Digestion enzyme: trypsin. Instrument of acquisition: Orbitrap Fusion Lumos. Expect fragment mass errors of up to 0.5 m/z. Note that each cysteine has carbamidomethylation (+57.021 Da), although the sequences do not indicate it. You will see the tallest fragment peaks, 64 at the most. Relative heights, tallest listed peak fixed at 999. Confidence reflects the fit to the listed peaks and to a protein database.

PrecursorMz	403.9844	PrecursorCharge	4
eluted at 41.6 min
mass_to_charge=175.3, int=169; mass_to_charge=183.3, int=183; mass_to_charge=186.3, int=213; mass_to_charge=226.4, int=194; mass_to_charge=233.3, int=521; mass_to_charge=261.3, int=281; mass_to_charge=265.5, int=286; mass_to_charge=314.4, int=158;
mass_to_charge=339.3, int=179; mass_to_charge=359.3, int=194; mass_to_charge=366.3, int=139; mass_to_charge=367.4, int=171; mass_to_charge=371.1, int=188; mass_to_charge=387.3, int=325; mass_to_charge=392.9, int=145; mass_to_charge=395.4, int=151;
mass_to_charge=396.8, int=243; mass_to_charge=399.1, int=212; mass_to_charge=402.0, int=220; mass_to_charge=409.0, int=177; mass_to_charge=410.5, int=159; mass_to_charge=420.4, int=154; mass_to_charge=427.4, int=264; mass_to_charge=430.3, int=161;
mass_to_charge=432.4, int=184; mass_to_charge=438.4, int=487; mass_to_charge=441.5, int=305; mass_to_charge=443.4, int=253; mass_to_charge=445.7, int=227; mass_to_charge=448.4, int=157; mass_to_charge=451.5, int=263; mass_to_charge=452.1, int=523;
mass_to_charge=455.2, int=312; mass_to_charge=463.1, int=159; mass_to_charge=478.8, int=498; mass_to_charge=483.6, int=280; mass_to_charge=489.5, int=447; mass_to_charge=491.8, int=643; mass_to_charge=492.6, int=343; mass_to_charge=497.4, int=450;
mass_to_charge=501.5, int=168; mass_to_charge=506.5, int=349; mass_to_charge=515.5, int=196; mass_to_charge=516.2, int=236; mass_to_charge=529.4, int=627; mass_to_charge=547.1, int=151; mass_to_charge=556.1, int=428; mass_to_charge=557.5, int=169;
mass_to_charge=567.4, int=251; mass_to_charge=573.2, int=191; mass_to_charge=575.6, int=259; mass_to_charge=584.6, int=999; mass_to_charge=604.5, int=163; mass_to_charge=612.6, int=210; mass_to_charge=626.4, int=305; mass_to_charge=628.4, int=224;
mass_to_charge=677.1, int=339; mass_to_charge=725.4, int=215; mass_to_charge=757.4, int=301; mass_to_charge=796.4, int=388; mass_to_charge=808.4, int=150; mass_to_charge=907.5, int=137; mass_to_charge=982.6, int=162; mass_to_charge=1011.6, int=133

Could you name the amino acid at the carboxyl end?
K, that is, lysine.

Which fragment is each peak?
a2 233.3
y2 or b2 261.3
y7^2 399.1
y8^2 463.1
y14^3 489.5
y4 497.4
y9^2 506.5
y10^2 556.1
y11^2 584.6
y5 626.4
y13^2 or b13^2 677.1
y6 725.4
y7 796.4
y9 1011.6

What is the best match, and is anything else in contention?
  FLGKGVSKAVEHVNK (prob. 0.99)

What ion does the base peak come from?
That's y11^2 at m/z 584.6, in other words the last 11 residues (GVSKAVEHVNK), charge 2+.

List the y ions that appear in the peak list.
y4, y5, y6, y7, y8, y9, y10, y11 and y14.

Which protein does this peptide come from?
phosphopyruvate hydratase (LOC110073260, A0A6J0SSP7), residues 96 to 110.